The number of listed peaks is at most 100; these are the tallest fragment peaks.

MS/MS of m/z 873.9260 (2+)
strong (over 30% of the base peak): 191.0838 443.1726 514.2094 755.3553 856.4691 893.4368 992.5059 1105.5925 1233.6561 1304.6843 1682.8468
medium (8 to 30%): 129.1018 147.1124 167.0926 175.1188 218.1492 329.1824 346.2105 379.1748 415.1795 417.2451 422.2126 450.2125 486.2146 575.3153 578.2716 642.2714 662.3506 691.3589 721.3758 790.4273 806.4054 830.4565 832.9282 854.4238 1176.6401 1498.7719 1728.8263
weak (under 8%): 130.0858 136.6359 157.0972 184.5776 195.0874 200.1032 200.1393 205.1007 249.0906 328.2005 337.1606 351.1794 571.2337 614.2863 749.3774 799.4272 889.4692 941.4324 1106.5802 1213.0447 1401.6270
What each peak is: 129.1018 [y1-H2O], 130.0858 [y1-NH3], 147.1124 [y1], 167.0926 [internal GH-CO], 195.0874 [internal GH], 200.1032 [internal AQ], 200.1393 [y2-H2O], 218.1492 [y2], 249.0906 [b2], 328.2005 [y3-H2O], 329.1824 [y3-NH3], 337.1606 [internal HAGA], 346.2105 [y3], 379.1748 [b4-CH4SO], 415.1795 [a4], 417.2451 [y4], 443.1726 [b4], 450.2125 [b5-CH4SO], 486.2146 [a5], 514.2094 [b5], 571.2337 [b6], 575.3153 [y6], 578.2716 [b7-CH4SO], 642.2714 [b7], 662.3506 [y7], 691.3589 [b8-CH4SO], 721.3758 [y16 2+], 749.3774 [y8], 755.3553 [b8], 790.4273 [b9-CH4SO], 806.4054 [y9], 854.4238 [b9], 893.4368 [y10], 992.5059 [y11], 1105.5925 [y12], 1176.6401 [y13], 1233.6561 [y14], 1304.6843 [y15], 1498.7719 [y17]
Interpretation: TM[Oxidation]GHAGAIVSGSSGTAQAK
Confidence: 99%
Other possibilities: nothing close
Calculated monoisotopic mass: 1745.8366 Da
Precursor error: +0.5 ppm
Matched intensity: 73%
Taxon: Streptomyces rimosus
Observed mass: 1745.837 Da

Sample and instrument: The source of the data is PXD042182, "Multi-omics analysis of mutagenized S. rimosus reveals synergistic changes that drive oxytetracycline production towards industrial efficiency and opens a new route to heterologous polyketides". Sample species: Streptomyces rimosus subsp. rimosus. Recorded for this sample: material: cells. The protease used was trypsin. The instrument was Q Exactive HF. The peak lists were processed by MaxQuant, which moves fragments of known charge to their 1+ m/z.